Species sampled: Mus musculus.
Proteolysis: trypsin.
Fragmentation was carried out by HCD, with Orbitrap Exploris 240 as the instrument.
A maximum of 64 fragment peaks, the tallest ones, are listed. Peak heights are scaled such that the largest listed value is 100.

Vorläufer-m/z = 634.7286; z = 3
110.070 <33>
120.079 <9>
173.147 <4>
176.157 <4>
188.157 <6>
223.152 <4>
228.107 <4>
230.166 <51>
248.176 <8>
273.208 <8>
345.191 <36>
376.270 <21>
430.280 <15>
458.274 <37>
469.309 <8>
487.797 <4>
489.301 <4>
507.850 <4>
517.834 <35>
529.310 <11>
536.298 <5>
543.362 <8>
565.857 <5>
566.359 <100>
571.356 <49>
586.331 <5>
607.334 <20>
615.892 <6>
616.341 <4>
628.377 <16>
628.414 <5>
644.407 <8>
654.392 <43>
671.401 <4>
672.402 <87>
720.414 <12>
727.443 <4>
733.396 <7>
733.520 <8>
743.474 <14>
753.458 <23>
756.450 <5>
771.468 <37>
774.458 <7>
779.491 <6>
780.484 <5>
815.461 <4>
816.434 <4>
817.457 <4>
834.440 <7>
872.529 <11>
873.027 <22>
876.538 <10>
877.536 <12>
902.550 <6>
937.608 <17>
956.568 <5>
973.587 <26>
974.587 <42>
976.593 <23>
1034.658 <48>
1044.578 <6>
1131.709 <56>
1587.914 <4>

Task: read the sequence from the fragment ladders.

Converting the precursor at m/z 634.7286 (3+) to neutral mass gives 1901.164 Da.

Stepping through the y ions from the C-terminus, beginning from water plus a proton (19.018):
y1 376.270: +357.252 = K(+229.16)
y2 733.520: +357.250 = K(+229.16)
y4 937.608: +204.088 = possibly F + G (order not shown)
y5 1034.658: +97.050 = P
y6 1131.709: +97.051 = P
MH+ minus the last y ion: 770.46 = unidentified residues

From a start of one proton (1.007), the b ions read from the N-terminal end:
b1 345.191: +344.184 = D with the terminal +229.16
b2 458.274: +113.083 = L/I
b3 571.356: +113.082 = L/I
b4 672.402: +101.046 = T
b5 771.468: +99.066 = V

These singly charged ions give only part of the sequence: (+229.16)-DLLTVPP[204.088]K(+229.16)K(+229.16). L is written for L/I.

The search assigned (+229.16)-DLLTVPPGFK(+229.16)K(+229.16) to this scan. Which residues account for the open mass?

GF accounts for the 204.088 gap (calc. 204.090).
Calculated mass 1901.196 Da; observed 1901.164 Da.

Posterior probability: 0.99
Explained peaks:
mz,ion
120.079,imm. F
230.166,whole tag
345.191,b1
376.270,y1
430.280,a2
458.274,b2
469.309,y4++
517.834,y5++
543.362,a3
566.359,y6++
571.356,b3
615.892,y7++
644.407,a4
654.392,b4-H2O
672.402,b4
733.520,y2
743.474,a5
753.458,b5-H2O
756.450,int(PPGFK(+229.16))
771.468,b5
779.491,y10++
937.608,y4
1034.658,y5
1131.709,y6